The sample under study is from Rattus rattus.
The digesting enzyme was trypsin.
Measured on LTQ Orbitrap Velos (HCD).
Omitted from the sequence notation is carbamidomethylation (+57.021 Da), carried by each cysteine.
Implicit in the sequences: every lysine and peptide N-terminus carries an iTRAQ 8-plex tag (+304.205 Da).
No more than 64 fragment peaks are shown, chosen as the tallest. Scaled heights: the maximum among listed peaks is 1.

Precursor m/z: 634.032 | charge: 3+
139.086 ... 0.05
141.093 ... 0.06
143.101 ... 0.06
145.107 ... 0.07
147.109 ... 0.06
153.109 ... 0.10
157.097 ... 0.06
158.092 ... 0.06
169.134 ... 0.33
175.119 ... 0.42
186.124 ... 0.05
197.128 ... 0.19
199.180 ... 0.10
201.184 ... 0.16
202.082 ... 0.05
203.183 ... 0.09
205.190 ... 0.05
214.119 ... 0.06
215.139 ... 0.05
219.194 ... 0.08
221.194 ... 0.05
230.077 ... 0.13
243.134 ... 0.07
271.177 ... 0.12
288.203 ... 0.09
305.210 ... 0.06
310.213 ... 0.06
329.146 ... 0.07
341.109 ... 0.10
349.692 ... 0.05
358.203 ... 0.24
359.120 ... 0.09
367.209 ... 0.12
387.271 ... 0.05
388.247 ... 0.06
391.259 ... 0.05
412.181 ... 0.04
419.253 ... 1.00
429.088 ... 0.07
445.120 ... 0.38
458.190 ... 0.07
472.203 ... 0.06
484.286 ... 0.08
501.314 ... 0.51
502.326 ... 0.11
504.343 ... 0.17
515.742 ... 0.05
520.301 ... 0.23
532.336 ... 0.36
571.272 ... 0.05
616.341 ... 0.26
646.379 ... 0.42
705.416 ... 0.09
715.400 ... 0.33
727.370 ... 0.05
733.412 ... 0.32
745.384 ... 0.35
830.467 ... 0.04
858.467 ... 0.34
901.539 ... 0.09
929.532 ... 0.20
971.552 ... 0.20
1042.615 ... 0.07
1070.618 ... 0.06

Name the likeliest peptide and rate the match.
1) NLNSPVLLEDNVIR - 0.99

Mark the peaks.
419.25: b1
501.31: y4
175.12: y1
646.38: b3
532.34: b2
745.38: y6
858.47: y7
169.13: int. PV-CO
715.40: b4-H2O
733.41: b4
616.34: y5
929.53: b6
971.55: y8
197.13: int. PV
504.34: a2
230.08: int. DN
271.18: y2-NH3
502.33: y4 iso1
341.11: int. EDN-H2O
288.20: y2
359.12: int. EDN
705.42: a4
901.54: a6
484.29: y4-NH3
458.19: int. EDNV
329.15: int. DNV
1042.62: b7
243.13: int. LE
214.12: int. NV
305.21: tag ion
158.09: y1-NH3
310.21: int. PVL
1070.62: y9
472.20: int. LEDN
202.08: int. NS
186.12: int. NV-CO
387.27: y3
391.26: a1
215.14: int. LE-CO
727.37: y6-H2O
830.47: b5